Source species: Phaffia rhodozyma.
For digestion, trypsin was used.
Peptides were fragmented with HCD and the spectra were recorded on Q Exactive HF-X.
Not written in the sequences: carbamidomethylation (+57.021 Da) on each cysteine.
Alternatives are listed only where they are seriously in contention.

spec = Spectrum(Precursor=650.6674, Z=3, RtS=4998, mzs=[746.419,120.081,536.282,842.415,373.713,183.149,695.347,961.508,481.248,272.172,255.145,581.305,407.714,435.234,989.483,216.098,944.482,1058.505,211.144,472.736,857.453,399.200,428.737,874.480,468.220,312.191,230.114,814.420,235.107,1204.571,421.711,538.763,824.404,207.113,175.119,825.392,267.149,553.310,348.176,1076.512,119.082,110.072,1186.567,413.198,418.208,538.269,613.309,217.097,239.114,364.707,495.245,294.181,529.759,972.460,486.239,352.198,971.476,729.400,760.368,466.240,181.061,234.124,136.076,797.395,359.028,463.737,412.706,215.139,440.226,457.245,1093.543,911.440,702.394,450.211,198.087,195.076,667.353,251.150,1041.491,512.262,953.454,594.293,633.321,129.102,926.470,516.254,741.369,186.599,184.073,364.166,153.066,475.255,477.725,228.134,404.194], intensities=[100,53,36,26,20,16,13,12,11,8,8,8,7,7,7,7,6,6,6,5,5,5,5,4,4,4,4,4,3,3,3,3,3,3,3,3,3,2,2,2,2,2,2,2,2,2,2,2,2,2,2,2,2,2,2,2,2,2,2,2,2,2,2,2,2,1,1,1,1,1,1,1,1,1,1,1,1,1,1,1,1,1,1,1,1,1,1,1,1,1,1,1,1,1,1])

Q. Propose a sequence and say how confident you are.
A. TQTHLNFFSQPITYPR
Probability correct: 0.99
Alternative assignments: n/a

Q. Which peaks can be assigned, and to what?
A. 110.072 [imm. H] | 120.081 [imm. F] | 136.076 [imm. Y] | 175.119 [y1] | 183.149 [internal PI-CO] | 198.087 [internal SQ-H2O] | 207.113 [internal FS-CO] | 211.144 [internal PI] | 215.139 [internal IT] | 216.098 [internal SQ] | 217.097 [internal FS-H2O] | 228.134 [internal LN] | 230.114 [b2] | 235.107 [internal FS] | 239.114 [internal TH] | 251.150 [internal HL] | 255.145 [y2-NH3] | 272.172 [y2] | 294.181 [internal PIT-H2O] | 312.191 [internal PIT] | 348.176 [b6++] | 352.198 [internal THL] | 364.707 [y6-H2O++] | 373.713 [y6++] | 412.706 [b7-H2O++] | 413.198 [b7-NH3++] | 418.208 [y3-NH3] | 421.711 [b7++] | 428.737 [y7-H2O++] | 435.234 [y3] | 440.226 [a4] | 450.211 [b4-H2O] | 466.240 [internal THLN] | 468.220 [b4] | 475.255 [internal PITY] | 486.239 [b8-H2O++] | 495.245 [b8++] | 512.262 [internal HLNF] | 529.759 [b9-H2O++] | 536.282 [y4] | 538.763 [b9++] | 553.310 [a5] | 581.305 [b5] | 667.353 [a6] | 695.347 [b6] | 746.419 [y6] | 814.420 [a7] | 824.404 [b7-H2O] | 825.392 [b7-NH3] | 842.415 [b7] | 857.453 [y7-NH3] | 874.480 [y7] | 944.482 [y8-NH3] | 961.508 [y8] | 971.476 [b8-H2O] | 972.460 [b8-NH3] | 989.483 [b8] | 1058.505 [b9-H2O] | 1076.512 [b9] | 1186.567 [b10-H2O] | 1204.571 [b10]